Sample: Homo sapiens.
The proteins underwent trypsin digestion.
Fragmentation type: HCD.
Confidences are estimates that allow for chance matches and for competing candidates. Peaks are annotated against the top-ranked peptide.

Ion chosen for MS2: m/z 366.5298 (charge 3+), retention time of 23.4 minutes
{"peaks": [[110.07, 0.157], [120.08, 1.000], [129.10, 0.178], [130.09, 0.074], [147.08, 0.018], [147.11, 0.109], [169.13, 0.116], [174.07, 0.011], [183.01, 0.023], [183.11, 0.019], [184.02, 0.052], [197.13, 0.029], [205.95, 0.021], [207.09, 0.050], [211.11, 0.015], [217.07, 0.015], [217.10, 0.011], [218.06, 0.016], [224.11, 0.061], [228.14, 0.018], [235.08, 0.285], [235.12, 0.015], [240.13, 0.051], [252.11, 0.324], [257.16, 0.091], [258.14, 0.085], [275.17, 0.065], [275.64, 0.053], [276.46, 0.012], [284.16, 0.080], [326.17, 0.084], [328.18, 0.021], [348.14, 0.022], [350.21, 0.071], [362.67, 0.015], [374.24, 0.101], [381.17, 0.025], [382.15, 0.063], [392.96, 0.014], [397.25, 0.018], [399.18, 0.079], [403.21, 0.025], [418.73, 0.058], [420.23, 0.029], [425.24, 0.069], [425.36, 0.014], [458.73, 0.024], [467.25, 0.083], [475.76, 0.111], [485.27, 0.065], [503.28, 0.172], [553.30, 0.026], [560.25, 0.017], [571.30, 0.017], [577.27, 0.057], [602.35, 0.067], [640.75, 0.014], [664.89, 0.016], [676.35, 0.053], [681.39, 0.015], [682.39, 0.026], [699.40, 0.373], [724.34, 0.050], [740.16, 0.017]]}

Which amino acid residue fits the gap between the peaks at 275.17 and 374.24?
The gap amounts to 99.07; the matching residue is valine (V) at residue mass 99.07.

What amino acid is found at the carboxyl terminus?
K = lysine.

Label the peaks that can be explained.
147.11 (y1 +K); 275.17 (y2 +Q); 374.24 (y3 +V); 503.28 (y4 +E); 602.35 (y5 +V); 699.40 (y6 +P); 350.21 (y6++); 418.73 (y7++ +H); 475.76 (y8++ +N); 399.18 (b3 +FNH); 724.34 (b6 +PVE); 362.67 (b6++); 129.10 (y1-H2O); 130.09 (y1-NH3); 257.16 (y2-H2O); 258.14 (y2-NH3); 485.27 (y4-H2O); 681.39 (y6-H2O); 467.25 (y8-NH3++); 381.17 (b3-H2O); 382.15 (b3-NH3); 169.13 (internal-PV-CO); 197.13 (internal-PV); 224.11 (internal-NH-CO); 228.14 (internal-VQ); 235.12 (internal-HP); 252.11 (internal-NH); 326.17 (internal-PVE); 425.24 (internal-PVEV); 553.30 (internal-PVEVQ); 110.07 (imm. H); 120.08 (imm. F)

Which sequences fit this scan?
FNHPVEVQK, firm, 99%